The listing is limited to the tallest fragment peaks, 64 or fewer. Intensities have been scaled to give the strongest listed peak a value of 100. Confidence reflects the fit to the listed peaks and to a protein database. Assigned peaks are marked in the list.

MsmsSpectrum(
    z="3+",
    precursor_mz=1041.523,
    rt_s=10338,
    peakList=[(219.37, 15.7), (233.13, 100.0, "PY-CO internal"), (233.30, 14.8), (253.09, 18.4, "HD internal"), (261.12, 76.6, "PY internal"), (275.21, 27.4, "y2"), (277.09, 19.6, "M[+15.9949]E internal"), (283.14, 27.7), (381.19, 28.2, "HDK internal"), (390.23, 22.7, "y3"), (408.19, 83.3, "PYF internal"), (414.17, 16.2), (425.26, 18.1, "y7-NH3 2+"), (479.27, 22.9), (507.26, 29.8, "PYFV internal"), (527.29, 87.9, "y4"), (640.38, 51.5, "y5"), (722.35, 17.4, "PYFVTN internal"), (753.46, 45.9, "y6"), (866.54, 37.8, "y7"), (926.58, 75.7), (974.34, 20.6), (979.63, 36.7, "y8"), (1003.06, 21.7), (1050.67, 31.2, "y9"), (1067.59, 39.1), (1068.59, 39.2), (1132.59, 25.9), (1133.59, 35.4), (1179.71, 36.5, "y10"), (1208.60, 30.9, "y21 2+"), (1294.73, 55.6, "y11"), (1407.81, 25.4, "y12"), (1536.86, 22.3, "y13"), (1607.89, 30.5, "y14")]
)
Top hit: LSPYFVTNSETM[+15.9949]EAELDEALILIHDKK
Confidence in the match: 99%
Matched intensity: 72%; Bond coverage: 14 of 26; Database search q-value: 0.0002; Protein match: Chaperonin GroEL (groEL, Q8KF02); Position in protein: 200-226; Observed mass: 3121.547 Da; Specificity: one end was not made by the enzyme

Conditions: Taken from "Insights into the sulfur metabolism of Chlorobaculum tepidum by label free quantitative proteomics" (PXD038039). Sample origin: Chlorobaculum tepidum TLS. The sample: material: whole cell lysate; time: 40 hours post incubation. Proteins were digested with trypsin. Fragmentation was carried out by HCD.